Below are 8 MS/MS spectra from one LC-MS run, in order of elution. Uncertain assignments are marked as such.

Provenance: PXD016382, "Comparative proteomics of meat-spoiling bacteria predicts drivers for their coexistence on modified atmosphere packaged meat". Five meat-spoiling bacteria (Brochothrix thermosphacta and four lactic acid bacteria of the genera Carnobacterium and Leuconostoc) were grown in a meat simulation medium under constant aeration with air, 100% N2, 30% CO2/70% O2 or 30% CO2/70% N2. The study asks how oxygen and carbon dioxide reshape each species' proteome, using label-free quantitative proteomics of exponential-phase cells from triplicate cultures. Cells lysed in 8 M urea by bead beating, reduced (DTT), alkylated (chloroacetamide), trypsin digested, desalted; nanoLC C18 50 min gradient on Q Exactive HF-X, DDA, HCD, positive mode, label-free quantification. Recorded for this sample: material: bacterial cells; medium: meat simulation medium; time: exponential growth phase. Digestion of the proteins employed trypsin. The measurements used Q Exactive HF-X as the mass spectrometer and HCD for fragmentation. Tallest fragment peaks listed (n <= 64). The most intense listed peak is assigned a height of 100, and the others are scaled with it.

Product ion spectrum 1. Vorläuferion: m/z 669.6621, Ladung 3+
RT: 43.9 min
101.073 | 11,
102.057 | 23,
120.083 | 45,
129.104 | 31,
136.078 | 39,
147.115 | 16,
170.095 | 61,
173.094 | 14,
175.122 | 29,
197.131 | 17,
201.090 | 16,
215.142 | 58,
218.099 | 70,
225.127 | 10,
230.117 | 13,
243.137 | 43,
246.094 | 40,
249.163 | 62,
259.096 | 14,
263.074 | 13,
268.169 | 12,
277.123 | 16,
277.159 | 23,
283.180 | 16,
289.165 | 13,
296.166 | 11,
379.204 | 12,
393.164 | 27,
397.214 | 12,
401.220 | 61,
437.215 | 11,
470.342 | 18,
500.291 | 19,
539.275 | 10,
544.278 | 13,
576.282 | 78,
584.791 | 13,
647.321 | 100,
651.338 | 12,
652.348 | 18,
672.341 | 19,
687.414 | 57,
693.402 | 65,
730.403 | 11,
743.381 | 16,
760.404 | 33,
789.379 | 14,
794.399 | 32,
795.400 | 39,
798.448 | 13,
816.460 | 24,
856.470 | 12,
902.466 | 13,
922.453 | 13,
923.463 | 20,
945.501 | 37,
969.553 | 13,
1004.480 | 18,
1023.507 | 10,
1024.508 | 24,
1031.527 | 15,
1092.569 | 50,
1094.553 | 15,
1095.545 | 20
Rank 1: SDKNVQALM[Oxidation]DELAGTENR
Assignment confidence: 0.99
Mods: oxidation on M9
Chemical formula: C80H135N25O33S
Theoretical neutral mass: 2005.9375 Da
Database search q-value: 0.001
Annotated peaks:
mz,ion
175.122,y(1)
289.165,y(2)
576.282,y(5)
647.321,y(6)
760.404,y(7)
1004.480,y(9)
544.278,b(5)
672.341,b(6)
743.381,b(7)
856.470,b(8)
101.073,immonium Q
102.057,immonium E
Further peaks fit a co-eluting peptide: ELATQFM[Oxidation]VPER, 2+, precursor 668.84. Ions: b(2) 243.137, y(3) 401.220, y(4) 500.291, y(6) 794.399, y(7) 922.453, y(8) 1023.507, y(9) 1094.553

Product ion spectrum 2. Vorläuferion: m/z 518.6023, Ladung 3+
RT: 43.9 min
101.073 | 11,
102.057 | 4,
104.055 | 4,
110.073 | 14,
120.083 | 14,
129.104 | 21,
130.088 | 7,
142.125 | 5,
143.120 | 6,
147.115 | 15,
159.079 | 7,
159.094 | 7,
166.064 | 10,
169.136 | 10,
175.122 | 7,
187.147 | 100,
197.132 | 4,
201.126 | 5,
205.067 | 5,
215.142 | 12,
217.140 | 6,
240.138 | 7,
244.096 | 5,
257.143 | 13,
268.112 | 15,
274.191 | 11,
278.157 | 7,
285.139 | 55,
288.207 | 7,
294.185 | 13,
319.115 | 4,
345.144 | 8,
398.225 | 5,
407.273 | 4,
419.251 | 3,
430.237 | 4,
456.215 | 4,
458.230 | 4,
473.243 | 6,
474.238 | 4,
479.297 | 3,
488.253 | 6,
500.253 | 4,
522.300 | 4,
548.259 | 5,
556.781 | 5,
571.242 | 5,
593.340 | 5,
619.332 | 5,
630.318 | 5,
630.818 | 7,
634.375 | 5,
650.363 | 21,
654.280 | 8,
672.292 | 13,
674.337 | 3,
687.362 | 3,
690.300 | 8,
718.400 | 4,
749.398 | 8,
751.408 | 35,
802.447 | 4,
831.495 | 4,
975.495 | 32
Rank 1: EKSEDTITGADIFK
Assignment confidence: 0.99
Mods: none
Chemical formula: C67H108N16O26
Theoretical neutral mass: 1552.7621 Da
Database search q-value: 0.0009
Annotated peaks:
mz,ion
147.115,y(1)
294.185,y(2)
407.273,y(3)
522.300,y(4)
593.340,y(5)
650.363,y(6)
751.408,y(7)
690.300,b(6)
630.818,b(12)++
129.104,y(1)-H2O
130.088,y(1)-NH3
240.138,b(2)-H2O
456.215,b(4)-H2O
571.242,b(5)-H2O
672.292,b(6)-H2O
102.057,a(1)
244.096,int(GAD)
345.144,int(TGAD)
120.083,immonium F

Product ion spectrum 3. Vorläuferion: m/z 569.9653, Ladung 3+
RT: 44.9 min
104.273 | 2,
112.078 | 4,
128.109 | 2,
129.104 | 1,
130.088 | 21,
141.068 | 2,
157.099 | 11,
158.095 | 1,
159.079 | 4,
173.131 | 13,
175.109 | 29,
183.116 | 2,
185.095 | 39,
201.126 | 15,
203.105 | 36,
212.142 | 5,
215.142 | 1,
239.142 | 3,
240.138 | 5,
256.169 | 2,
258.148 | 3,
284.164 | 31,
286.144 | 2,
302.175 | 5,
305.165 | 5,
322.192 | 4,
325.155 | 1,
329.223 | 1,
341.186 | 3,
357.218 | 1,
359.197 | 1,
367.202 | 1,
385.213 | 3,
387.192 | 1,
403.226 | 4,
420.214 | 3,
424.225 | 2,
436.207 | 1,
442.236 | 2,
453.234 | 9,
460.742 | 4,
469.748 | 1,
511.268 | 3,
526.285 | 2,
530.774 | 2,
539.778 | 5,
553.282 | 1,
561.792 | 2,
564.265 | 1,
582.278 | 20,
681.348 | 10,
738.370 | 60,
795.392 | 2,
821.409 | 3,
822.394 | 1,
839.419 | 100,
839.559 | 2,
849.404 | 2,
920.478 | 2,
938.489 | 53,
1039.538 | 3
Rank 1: EIAEAYEVLSDANKR
Assignment confidence: 0.60
Annotated peaks:
mz,ion
158.095,y(1)-NH3
215.142,a(2)

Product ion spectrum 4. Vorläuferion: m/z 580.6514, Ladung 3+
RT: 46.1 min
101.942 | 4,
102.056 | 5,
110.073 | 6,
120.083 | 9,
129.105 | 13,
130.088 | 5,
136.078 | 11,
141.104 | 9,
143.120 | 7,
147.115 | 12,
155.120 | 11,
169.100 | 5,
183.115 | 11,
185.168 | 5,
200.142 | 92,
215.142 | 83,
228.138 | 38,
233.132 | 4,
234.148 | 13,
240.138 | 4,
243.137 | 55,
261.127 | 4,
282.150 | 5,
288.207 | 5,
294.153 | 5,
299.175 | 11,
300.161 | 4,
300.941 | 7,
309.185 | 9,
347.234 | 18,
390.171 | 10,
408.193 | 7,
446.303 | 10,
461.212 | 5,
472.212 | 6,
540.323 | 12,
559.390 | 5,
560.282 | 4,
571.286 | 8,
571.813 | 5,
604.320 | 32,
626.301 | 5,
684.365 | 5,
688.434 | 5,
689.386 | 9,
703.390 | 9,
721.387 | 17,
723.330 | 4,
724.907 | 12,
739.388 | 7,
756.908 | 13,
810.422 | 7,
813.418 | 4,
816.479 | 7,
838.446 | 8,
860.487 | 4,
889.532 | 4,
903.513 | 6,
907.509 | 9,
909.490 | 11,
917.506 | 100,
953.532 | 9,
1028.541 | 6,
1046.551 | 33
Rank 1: NIAPYEVHLVPVNM[Oxidation]K
Assignment confidence: 0.99
Mods: oxidation on M14
Chemical formula: C79H126N20O22S
Theoretical neutral mass: 1738.9076 Da
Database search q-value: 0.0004
Annotated peaks:
mz,ion
147.115,y(1)
294.153,y(2)
408.193,y(3)
604.320,y(5)
703.390,y(6)
816.479,y(7)
953.532,y(8)
721.387,y(12)++
756.908,y(13)++
228.138,b(2)
299.175,b(3)
129.105,y(1)-H2O
130.088,y(1)-NH3
540.323,y(5)-CH4SO
889.532,y(8)-CH4SO
689.386,y(12)-CH4SO++
724.907,y(13)-CH4SO++
282.150,b(3)-NH3
200.142,a(2)
390.171,int(PYE)
461.212,int(APYE)
626.301,int(PYEVH)
739.388,int(PYEVHL)
102.056,immonium E
110.073,immonium H
136.078,immonium Y
Further peaks fit a co-eluting peptide: IEGGDELVLSK, 2+, precursor 580.32. Ions: y(2) 234.148, b(2) 243.137, b(3) 300.161, y(3) 347.234, y(4) 446.303, b(5) 472.212, y(5) 559.390, y(6) 688.434, y(8) 860.487, y(9) 917.506, y(10) 1046.551

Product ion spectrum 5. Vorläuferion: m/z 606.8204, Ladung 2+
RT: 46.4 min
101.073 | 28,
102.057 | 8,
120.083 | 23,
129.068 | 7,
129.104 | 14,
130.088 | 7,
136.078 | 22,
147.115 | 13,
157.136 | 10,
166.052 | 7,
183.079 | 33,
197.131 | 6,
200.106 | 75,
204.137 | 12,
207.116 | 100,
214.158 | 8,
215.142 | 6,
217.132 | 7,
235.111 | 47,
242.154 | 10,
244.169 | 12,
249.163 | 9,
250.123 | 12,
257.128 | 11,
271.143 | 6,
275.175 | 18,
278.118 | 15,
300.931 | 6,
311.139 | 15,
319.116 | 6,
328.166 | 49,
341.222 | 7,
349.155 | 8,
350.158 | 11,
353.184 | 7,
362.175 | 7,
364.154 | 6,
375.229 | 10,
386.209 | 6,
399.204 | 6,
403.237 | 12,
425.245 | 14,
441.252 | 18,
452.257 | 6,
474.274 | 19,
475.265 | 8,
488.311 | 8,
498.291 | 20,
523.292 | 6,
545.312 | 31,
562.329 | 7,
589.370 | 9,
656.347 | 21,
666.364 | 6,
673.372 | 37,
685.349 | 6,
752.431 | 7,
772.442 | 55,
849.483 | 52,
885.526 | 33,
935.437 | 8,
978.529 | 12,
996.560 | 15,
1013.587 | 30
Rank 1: SFEPYTIVEK
Assignment confidence: 0.99
Mods: none
Chemical formula: C57H85N11O18
Theoretical neutral mass: 1211.6074 Da
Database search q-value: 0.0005
Annotated peaks:
mz,ion
147.115,y(1)
375.229,y(3)
488.311,y(4)
589.370,y(5)
752.431,y(6)
849.483,y(7)
425.245,y(7)++
978.529,y(8)
235.111,b(2)
364.154,b(3)
129.104,y(1)-H2O
130.088,y(1)-NH3
207.116,a(2)
362.175,int(PYT)
475.265,int(PYTI)
102.057,immonium E
120.083,immonium F
136.078,immonium Y

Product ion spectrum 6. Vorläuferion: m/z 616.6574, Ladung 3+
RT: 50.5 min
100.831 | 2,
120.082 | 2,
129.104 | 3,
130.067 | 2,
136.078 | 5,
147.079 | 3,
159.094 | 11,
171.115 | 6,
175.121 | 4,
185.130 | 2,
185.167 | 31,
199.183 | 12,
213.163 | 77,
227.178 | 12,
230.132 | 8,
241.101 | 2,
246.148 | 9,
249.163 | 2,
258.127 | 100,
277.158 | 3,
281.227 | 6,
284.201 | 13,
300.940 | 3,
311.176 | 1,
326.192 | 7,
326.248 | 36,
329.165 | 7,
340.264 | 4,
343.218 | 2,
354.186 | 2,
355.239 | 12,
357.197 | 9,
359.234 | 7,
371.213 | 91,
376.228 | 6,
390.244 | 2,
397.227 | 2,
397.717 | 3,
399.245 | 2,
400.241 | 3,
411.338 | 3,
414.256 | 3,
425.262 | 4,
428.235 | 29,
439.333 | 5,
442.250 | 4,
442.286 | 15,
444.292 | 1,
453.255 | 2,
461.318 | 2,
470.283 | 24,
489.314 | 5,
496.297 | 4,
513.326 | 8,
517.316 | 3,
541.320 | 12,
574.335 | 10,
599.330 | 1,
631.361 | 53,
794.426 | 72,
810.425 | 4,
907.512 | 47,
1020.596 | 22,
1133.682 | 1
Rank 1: QISYFVDGKPFEYVR
Assignment confidence: 0.60
Annotated peaks:
mz,ion
175.121,y(1)
810.425,y(6)
311.176,b(3)-H2O
120.082,immonium F
136.078,immonium Y

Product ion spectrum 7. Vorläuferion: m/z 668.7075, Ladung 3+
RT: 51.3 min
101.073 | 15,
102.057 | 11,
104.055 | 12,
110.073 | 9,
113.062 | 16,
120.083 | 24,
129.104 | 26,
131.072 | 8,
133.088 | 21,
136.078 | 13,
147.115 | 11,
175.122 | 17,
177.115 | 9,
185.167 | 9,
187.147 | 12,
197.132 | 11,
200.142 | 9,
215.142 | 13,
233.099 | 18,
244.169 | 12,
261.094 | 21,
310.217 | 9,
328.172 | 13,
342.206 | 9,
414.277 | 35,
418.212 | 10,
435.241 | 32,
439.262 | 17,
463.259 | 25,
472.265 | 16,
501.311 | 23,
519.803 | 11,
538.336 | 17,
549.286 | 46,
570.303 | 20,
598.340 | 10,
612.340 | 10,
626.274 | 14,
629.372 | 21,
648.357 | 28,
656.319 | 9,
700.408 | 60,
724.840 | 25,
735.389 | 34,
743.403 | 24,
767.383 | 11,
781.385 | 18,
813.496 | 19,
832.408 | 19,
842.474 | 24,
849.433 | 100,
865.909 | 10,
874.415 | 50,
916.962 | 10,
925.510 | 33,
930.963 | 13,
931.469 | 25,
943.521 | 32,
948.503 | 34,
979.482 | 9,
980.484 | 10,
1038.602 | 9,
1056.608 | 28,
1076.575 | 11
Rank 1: KLAETEAVTLVNSVNPYR
Assignment confidence: 0.99
Mods: none
Chemical formula: C88H146N24O29
Theoretical neutral mass: 2003.0688 Da
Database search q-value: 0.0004
Annotated peaks:
mz,ion
175.122,y(1)
435.241,y(3)
549.286,y(4)
648.357,y(5)
735.389,y(6)
849.433,y(7)
948.503,y(8)
743.403,b(7)
842.474,b(8)
943.521,b(9)
472.265,b(9)++
1056.608,b(10)
418.212,y(3)-NH3
832.408,y(7)-NH3
931.469,y(8)-NH3
328.172,b(6)-NH3++
925.510,b(9)-H2O
463.259,b(9)-H2O++
1038.602,b(10)-H2O
519.803,b(10)-H2O++
187.147,int(TL-CO)
197.132,int(TL-H2O)
215.142,int(TL)
102.057,immonium E
136.078,immonium Y

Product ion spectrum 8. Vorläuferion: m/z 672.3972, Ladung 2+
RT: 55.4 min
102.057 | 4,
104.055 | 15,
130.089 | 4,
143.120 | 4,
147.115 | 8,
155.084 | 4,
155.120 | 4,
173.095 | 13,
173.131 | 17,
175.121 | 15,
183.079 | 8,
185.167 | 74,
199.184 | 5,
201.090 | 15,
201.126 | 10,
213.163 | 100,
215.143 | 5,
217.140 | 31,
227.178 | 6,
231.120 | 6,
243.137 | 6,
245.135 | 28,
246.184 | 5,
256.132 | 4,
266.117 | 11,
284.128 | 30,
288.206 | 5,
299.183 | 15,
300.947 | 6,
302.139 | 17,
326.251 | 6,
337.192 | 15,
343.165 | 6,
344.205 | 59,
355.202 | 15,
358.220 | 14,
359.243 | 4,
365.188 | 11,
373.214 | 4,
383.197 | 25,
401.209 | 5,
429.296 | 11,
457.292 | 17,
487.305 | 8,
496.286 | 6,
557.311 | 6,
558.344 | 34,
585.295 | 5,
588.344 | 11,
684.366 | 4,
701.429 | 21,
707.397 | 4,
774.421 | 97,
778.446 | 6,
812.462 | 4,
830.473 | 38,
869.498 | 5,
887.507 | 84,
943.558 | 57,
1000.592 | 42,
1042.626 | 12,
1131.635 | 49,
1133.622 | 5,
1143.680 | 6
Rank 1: LVMLLTDAQAIR
Assignment confidence: 0.99
Mods: none
Chemical formula: C59H106N16O17S
Theoretical neutral mass: 1342.7643 Da
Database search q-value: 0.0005
Annotated peaks:
mz,ion
175.121,y(1)
288.206,y(2)
359.243,y(3)
487.305,y(4)
558.344,y(5)
337.192,y(6)++
774.421,y(7)
887.507,y(8)
1000.592,y(9)
1131.635,y(10)
213.163,b(2)
344.205,b(3)
457.292,b(4)
869.498,y(8)-H2O
557.311,y(10)-H2O++
185.167,a(2)
429.296,a(4)
199.184,int(LL-CO)
215.143,int(LT)
217.140,int(ML-CO)
227.178,int(LL)
231.120,int(VM)
245.135,int(ML)
358.220,int(MLL)
104.055,immonium M
Further peaks fit a co-eluting peptide: EATVLELNDLVK, 2+, precursor 672.39. Ions: y(1) 147.115, b(2) 201.090, y(2) 246.184, b(3) 302.139, b(4) 401.209, y(5) 588.344, y(6) 701.429, y(7) 830.473, y(8) 943.558, y(9) 1042.626, y(10) 1143.680